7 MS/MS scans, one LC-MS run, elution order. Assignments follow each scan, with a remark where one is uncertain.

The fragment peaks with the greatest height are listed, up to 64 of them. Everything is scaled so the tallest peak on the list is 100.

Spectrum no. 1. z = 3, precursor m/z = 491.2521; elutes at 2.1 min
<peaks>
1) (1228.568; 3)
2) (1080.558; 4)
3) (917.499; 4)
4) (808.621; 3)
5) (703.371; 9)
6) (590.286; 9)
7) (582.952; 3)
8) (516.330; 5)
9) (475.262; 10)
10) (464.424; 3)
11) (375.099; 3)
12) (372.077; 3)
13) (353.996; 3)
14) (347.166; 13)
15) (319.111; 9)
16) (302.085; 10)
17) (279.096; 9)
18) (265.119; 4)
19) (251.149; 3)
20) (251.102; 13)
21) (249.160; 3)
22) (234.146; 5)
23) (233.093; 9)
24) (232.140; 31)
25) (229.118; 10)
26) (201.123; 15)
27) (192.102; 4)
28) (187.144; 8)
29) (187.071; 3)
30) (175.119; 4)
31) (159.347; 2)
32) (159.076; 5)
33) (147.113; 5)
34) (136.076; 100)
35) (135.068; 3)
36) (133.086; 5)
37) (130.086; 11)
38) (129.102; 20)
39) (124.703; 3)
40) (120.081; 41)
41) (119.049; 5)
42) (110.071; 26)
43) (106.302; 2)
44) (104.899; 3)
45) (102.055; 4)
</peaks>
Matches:
#1 YDIYTLLDKN(deam)GR 99%
Matched peaks:
<peaks>
1) (1228.568; 3) [?]
2) (1080.558; 4) [y9]
3) (917.499; 4) [y8]
4) (808.621; 3) [?]
5) (703.371; 9) [y6]
6) (590.286; 9) [y5]
7) (582.952; 3) [?]
8) (516.330; 5) [?]
9) (475.262; 10) [y4]
10) (464.424; 3) [?]
11) (375.099; 3) [?]
12) (372.077; 3) [?]
13) (353.996; 3) [?]
14) (347.166; 13) [y3]
15) (319.111; 9) [?]
16) (302.085; 10) [?]
17) (279.096; 9) [b2]
18) (265.119; 4) [int(YT)]
19) (251.149; 3) [?]
20) (251.102; 13) [a2]
21) (249.160; 3) [?]
22) (234.146; 5) [?]
23) (233.093; 9) [?]
24) (232.140; 31) [y2]
25) (229.118; 10) [int(DI)]
26) (201.123; 15) [int(DI-CO)]
27) (192.102; 4) [?]
28) (187.144; 8) [?]
29) (187.071; 3) [?]
30) (175.119; 4) [y1]
31) (159.347; 2) [?]
32) (159.076; 5) [?]
33) (147.113; 5) [?]
34) (136.076; 100) [imm(Y)]
35) (135.068; 3) [?]
36) (133.086; 5) [?]
37) (130.086; 11) [?]
38) (129.102; 20) [?]
39) (124.703; 3) [?]
40) (120.081; 41) [?]
41) (119.049; 5) [?]
42) (110.071; 26) [?]
43) (106.302; 2) [?]
44) (104.899; 3) [?]
45) (102.055; 4) [?]
</peaks>

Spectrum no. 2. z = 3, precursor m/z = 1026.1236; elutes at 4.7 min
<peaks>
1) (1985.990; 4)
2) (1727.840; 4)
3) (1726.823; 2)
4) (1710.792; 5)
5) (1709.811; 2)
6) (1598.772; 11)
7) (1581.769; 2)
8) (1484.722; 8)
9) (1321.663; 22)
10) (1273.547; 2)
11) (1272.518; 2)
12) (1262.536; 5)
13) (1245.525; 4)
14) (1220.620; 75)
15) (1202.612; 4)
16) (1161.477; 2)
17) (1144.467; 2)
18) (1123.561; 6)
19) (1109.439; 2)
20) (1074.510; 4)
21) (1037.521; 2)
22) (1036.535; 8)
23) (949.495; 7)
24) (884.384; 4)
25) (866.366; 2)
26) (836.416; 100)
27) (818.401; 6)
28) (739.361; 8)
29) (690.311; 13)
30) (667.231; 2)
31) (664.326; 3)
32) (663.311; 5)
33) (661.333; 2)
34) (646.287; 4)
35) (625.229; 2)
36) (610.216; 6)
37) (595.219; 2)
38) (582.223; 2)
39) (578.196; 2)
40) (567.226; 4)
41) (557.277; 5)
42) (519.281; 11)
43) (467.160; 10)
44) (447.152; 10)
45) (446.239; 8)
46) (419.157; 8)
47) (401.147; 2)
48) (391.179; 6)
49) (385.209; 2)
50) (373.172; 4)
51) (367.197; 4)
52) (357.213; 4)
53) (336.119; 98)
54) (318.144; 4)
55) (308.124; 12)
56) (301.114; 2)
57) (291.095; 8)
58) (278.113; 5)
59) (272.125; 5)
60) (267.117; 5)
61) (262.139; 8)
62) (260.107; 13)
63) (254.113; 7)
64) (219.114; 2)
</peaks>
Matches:
#1 DGYMQN(deam)GYYGSLQNYTPSSLPGYKEDK 60%
#2 DGYMQNGYYGSLQ(deam)NYTPSSLPGYKEDK 20%
#3 DGYMQNGYYGSLQN(deam)YTPSSLPGYKEDK 15%
Matched peaks under the best match:
<peaks>
1) (1985.990; 4) [?]
2) (1727.840; 4) [y15 isotope]
3) (1726.823; 2) [y15]
4) (1710.792; 5) [?]
5) (1709.811; 2) [y15-NH3]
6) (1598.772; 11) [y14]
7) (1581.769; 2) [?]
8) (1484.722; 8) [y13]
9) (1321.663; 22) [y12]
10) (1273.547; 2) [?]
11) (1272.518; 2) [?]
12) (1262.536; 5) [?]
13) (1245.525; 4) [?]
14) (1220.620; 75) [y11]
15) (1202.612; 4) [y11-H2O]
16) (1161.477; 2) [?]
17) (1144.467; 2) [?]
18) (1123.561; 6) [y10]
19) (1109.439; 2) [?]
20) (1074.510; 4) [?]
21) (1037.521; 2) [y9 isotope]
22) (1036.535; 8) [y9]
23) (949.495; 7) [y8]
24) (884.384; 4) [?]
25) (866.366; 2) [?]
26) (836.416; 100) [y7]
27) (818.401; 6) [y7-H2O]
28) (739.361; 8) [y6]
29) (690.311; 13) [int(PGYKED)]
30) (667.231; 2) [?]
31) (664.326; 3) [y5-H2O]
32) (663.311; 5) [?]
33) (661.333; 2) [y12^2]
34) (646.287; 4) [?]
35) (625.229; 2) [?]
36) (610.216; 6) [?]
37) (595.219; 2) [b5]
38) (582.223; 2) [?]
39) (578.196; 2) [b5-NH3]
40) (567.226; 4) [a5]
41) (557.277; 5) [?]
42) (519.281; 11) [y4]
43) (467.160; 10) [b4]
44) (447.152; 10) [?]
45) (446.239; 8) [int(PGYK)]
46) (419.157; 8) [?]
47) (401.147; 2) [?]
48) (391.179; 6) [y3]
49) (385.209; 2) [int(PSSL)]
50) (373.172; 4) [y3-H2O]
51) (367.197; 4) [?]
52) (357.213; 4) [?]
53) (336.119; 98) [b3]
54) (318.144; 4) [int(PGY)]
55) (308.124; 12) [a3]
56) (301.114; 2) [int(QN(deam)G)]
57) (291.095; 8) [?]
58) (278.113; 5) [int(NY)]
59) (272.125; 5) [int(PSS)]
60) (267.117; 5) [?]
61) (262.139; 8) [y2]
62) (260.107; 13) [int(MQ)]
63) (254.113; 7) [int(PSS-H2O)]
64) (219.114; 2) [?]
</peaks>

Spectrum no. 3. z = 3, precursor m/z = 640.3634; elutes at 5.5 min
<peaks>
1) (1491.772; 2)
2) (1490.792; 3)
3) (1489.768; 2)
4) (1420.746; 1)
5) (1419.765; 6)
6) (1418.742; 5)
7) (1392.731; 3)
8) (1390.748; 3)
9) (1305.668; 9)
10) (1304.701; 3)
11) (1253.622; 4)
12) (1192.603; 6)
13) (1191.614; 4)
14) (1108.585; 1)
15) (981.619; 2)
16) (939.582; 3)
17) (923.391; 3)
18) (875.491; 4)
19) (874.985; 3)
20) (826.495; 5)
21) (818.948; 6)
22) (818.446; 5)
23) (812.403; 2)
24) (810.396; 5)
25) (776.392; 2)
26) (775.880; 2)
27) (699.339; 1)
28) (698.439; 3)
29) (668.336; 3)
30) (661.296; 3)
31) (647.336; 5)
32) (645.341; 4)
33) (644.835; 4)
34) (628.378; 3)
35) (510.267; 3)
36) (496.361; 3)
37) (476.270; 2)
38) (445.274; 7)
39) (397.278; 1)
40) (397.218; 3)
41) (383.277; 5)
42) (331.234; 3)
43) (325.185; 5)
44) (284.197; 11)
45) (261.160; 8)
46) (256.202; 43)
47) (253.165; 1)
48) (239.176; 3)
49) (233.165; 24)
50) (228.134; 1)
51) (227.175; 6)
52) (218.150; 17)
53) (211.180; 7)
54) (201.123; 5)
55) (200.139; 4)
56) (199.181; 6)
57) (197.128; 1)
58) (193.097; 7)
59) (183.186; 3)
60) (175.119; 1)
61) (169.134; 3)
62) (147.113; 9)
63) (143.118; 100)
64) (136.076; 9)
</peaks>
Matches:
#1 (cam)-ILLLRPAFQYSDNIAK 90%
Matched peaks:
<peaks>
1) (1491.772; 2) [?]
2) (1490.792; 3) [?]
3) (1489.768; 2) [?]
4) (1420.746; 1) [?]
5) (1419.765; 6) [?]
6) (1418.742; 5) [?]
7) (1392.731; 3) [?]
8) (1390.748; 3) [?]
9) (1305.668; 9) [?]
10) (1304.701; 3) [?]
11) (1253.622; 4) [y11]
12) (1192.603; 6) [?]
13) (1191.614; 4) [?]
14) (1108.585; 1) [?]
15) (981.619; 2) [b8]
16) (939.582; 3) [?]
17) (923.391; 3) [?]
18) (875.491; 4) [y15^2 isotope]
19) (874.985; 3) [y15^2]
20) (826.495; 5) [?]
21) (818.948; 6) [y14^2 isotope]
22) (818.446; 5) [y14^2]
23) (812.403; 2) [?]
24) (810.396; 5) [y7]
25) (776.392; 2) [?]
26) (775.880; 2) [?]
27) (699.339; 1) [?]
28) (698.439; 3) [?]
29) (668.336; 3) [?]
30) (661.296; 3) [?]
31) (647.336; 5) [y6]
32) (645.341; 4) [?]
33) (644.835; 4) [?]
34) (628.378; 3) [?]
35) (510.267; 3) [?]
36) (496.361; 3) [int(LLLR)]
37) (476.270; 2) [?]
38) (445.274; 7) [y4]
39) (397.278; 1) [b3]
40) (397.218; 3) [?]
41) (383.277; 5) [int(LLR)]
42) (331.234; 3) [y3]
43) (325.185; 5) [?]
44) (284.197; 11) [b2]
45) (261.160; 8) [?]
46) (256.202; 43) [a2]
47) (253.165; 1) [?]
48) (239.176; 3) [?]
49) (233.165; 24) [?]
50) (228.134; 1) [int(NI)]
51) (227.175; 6) [int(LL)]
52) (218.150; 17) [y2]
53) (211.180; 7) [?]
54) (201.123; 5) [y2-NH3]
55) (200.139; 4) [y2-H2O]
56) (199.181; 6) [int(LL-CO)]
57) (197.128; 1) [?]
58) (193.097; 7) [?]
59) (183.186; 3) [?]
60) (175.119; 1) [?]
61) (169.134; 3) [?]
62) (147.113; 9) [y1]
63) (143.118; 100) [a1]
64) (136.076; 9) [imm(Y)]
</peaks>

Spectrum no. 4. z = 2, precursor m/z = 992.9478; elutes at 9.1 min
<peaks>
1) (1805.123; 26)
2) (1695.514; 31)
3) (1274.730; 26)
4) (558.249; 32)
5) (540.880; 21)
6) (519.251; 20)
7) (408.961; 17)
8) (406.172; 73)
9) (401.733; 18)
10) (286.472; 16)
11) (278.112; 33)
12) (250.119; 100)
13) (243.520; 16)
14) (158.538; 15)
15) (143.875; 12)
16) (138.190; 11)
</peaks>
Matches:
#1 (cam)-GYQLFEFENLENC(cam)HK 40%
Matched peaks:
<peaks>
1) (1805.123; 26) [?]
2) (1695.514; 31) [?]
3) (1274.730; 26) [?]
4) (558.249; 32) [y4]
5) (540.880; 21) [?]
6) (519.251; 20) [b4]
7) (408.961; 17) [?]
8) (406.172; 73) [b3]
9) (401.733; 18) [?]
10) (286.472; 16) [?]
11) (278.112; 33) [b2]
12) (250.119; 100) [a2]
13) (243.520; 16) [?]
14) (158.538; 15) [?]
15) (143.875; 12) [?]
16) (138.190; 11) [?]
</peaks>

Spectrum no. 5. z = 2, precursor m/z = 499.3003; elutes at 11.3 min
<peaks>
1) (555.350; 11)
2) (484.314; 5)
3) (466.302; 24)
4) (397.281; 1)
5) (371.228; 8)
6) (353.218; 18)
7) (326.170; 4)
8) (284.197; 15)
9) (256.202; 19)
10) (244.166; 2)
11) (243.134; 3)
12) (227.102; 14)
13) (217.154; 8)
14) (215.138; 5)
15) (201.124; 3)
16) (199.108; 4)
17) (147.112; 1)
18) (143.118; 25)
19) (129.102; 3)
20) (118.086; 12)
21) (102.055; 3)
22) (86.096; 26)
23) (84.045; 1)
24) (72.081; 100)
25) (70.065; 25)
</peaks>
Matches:
#1 (cam)-IISLAPEVV 70%
Matched peaks:
<peaks>
1) (555.350; 11) [b5]
2) (484.314; 5) [b4]
3) (466.302; 24) [b4-H2O]
4) (397.281; 1) [?]
5) (371.228; 8) [b3]
6) (353.218; 18) [b3-H2O]
7) (326.170; 4) [int(PEV)]
8) (284.197; 15) [b2]
9) (256.202; 19) [a2]
10) (244.166; 2) [?]
11) (243.134; 3) [?]
12) (227.102; 14) [int(PE)]
13) (217.154; 8) [y2]
14) (215.138; 5) [?]
15) (201.124; 3) [int(IS)]
16) (199.108; 4) [int(PE-CO)]
17) (147.112; 1) [?]
18) (143.118; 25) [a1]
19) (129.102; 3) [?]
20) (118.086; 12) [y1]
21) (102.055; 3) [imm(E)]
22) (86.096; 26) [imm(L/I)]
23) (84.045; 1) [imm(E-H2O)]
24) (72.081; 100) [imm(V)]
25) (70.065; 25) [imm(P)]
</peaks>

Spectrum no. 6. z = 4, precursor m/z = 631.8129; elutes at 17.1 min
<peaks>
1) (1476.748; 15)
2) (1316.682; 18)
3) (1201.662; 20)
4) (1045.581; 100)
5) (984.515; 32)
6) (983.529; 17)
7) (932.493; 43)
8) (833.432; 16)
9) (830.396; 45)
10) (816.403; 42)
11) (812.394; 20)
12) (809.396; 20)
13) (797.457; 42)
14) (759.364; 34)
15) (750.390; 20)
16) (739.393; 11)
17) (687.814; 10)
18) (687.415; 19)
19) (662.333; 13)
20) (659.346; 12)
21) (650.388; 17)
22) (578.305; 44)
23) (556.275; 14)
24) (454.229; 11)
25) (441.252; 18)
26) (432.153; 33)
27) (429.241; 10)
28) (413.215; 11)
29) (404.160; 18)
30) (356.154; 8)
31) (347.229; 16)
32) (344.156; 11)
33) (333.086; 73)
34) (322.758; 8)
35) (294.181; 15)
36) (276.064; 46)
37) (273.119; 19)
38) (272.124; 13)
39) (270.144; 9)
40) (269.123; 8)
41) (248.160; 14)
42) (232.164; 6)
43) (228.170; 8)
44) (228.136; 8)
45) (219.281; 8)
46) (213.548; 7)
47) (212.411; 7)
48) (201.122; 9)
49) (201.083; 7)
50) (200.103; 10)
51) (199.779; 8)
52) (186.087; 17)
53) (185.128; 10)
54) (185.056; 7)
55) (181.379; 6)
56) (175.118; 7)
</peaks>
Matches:
#1 AAGSSLSGQAIC(cam)DGVLVM(cam)ATHFFK 30%
Matched peaks:
<peaks>
1) (1476.748; 15) [?]
2) (1316.682; 18) [?]
3) (1201.662; 20) [?]
4) (1045.581; 100) [?]
5) (984.515; 32) [?]
6) (983.529; 17) [?]
7) (932.493; 43) [?]
8) (833.432; 16) [?]
9) (830.396; 45) [b10]
10) (816.403; 42) [?]
11) (812.394; 20) [b10-H2O]
12) (809.396; 20) [?]
13) (797.457; 42) [?]
14) (759.364; 34) [b9]
15) (750.390; 20) [y6]
16) (739.393; 11) [?]
17) (687.814; 10) [?]
18) (687.415; 19) [?]
19) (662.333; 13) [y5-NH3]
20) (659.346; 12) [?]
21) (650.388; 17) [?]
22) (578.305; 44) [y4]
23) (556.275; 14) [b7-H2O]
24) (454.229; 11) [?]
25) (441.252; 18) [y3]
26) (432.153; 33) [int(C(cam)DGV)]
27) (429.241; 10) [?]
28) (413.215; 11) [?]
29) (404.160; 18) [?]
30) (356.154; 8) [b5-H2O]
31) (347.229; 16) [?]
32) (344.156; 11) [int(SGQA)]
33) (333.086; 73) [int(C(cam)DG)]
34) (322.758; 8) [?]
35) (294.181; 15) [y2]
36) (276.064; 46) [?]
37) (273.119; 19) [int(SGQ)]
38) (272.124; 13) [int(DGV)]
39) (270.144; 9) [?]
40) (269.123; 8) [b4-H2O]
41) (248.160; 14) [?]
42) (232.164; 6) [?]
43) (228.170; 8) [?]
44) (228.136; 8) [?]
45) (219.281; 8) [?]
46) (213.548; 7) [?]
47) (212.411; 7) [?]
48) (201.122; 9) [?]
49) (201.083; 7) [?]
50) (200.103; 10) [b3]
51) (199.779; 8) [?]
52) (186.087; 17) [?]
53) (185.128; 10) [?]
54) (185.056; 7) [?]
55) (181.379; 6) [?]
56) (175.118; 7) [?]
</peaks>

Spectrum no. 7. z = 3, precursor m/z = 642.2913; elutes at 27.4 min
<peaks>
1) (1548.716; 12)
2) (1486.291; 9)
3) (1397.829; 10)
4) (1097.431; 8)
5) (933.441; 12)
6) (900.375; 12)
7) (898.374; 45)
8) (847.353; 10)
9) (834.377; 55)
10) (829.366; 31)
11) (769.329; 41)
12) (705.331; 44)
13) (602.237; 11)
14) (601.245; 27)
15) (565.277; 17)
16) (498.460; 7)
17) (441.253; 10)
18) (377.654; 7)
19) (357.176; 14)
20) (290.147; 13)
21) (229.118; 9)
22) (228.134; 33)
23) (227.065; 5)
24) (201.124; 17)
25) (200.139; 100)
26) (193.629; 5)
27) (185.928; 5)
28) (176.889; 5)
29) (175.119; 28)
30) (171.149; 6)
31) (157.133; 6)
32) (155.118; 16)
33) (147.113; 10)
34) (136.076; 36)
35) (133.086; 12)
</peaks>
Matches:
#1 (cam)-GIEDELDVVEGM(ox)QFDR 70%
Matched peaks:
<peaks>
1) (1548.716; 12) [?]
2) (1486.291; 9) [?]
3) (1397.829; 10) [?]
4) (1097.431; 8) [?]
5) (933.441; 12) [y8-CH4SO]
6) (900.375; 12) [?]
7) (898.374; 45) [y7]
8) (847.353; 10) [?]
9) (834.377; 55) [y7-CH4SO]
10) (829.366; 31) [b7]
11) (769.329; 41) [y6]
12) (705.331; 44) [y6-CH4SO]
13) (602.237; 11) [?]
14) (601.245; 27) [b5]
15) (565.277; 17) [y4]
16) (498.460; 7) [?]
17) (441.253; 10) [?]
18) (377.654; 7) [?]
19) (357.176; 14) [b3]
20) (290.147; 13) [y2]
21) (229.118; 9) [int(LD)]
22) (228.134; 33) [b2]
23) (227.065; 5) [?]
24) (201.124; 17) [int(LD-CO)]
25) (200.139; 100) [a2]
26) (193.629; 5) [?]
27) (185.928; 5) [?]
28) (176.889; 5) [?]
29) (175.119; 28) [y1]
30) (171.149; 6) [?]
31) (157.133; 6) [?]
32) (155.118; 16) [?]
33) (147.113; 10) [?]
34) (136.076; 36) [?]
35) (133.086; 12) [?]
</peaks>

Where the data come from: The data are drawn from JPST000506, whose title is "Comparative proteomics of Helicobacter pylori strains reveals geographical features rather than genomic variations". The sample: organism: Helicobacter pylori. Proteins were digested with trypsin.